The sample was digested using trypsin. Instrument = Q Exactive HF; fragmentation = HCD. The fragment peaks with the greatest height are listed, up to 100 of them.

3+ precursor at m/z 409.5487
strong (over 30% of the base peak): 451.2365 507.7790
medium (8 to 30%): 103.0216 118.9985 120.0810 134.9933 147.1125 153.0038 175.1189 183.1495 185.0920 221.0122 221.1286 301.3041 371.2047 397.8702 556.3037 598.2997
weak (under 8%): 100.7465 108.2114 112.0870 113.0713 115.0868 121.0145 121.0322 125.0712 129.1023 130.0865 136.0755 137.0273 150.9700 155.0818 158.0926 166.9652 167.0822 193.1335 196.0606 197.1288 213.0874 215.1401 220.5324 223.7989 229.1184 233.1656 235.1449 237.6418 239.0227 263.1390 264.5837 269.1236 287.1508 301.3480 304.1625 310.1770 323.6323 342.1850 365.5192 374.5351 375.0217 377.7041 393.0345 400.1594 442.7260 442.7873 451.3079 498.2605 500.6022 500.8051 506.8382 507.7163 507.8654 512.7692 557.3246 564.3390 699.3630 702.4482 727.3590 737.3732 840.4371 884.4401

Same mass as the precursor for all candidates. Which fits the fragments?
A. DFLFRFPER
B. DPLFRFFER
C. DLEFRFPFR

B, that is, DPLFRFFER. Counting the matched b and y ions gives 3 for A, 8 for B and 3 for C.

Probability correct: 99%
Peak assignments: [(112.09, "imm(R-NH3)"), (120.08, "imm(F)"), (158.09, "y1-NH3"), (175.12, "y1"), (185.09, "a2"), (213.09, "b2"), (304.16, "y2"), (371.20, "y8+++"), (377.70, "y5++"), (442.73, "y6-NH3++"), (451.24, "y3"), (507.78, "y7++"), (556.30, "y8++"), (598.30, "y4"), (737.37, "y5-NH3"), (884.44, "y6-NH3")]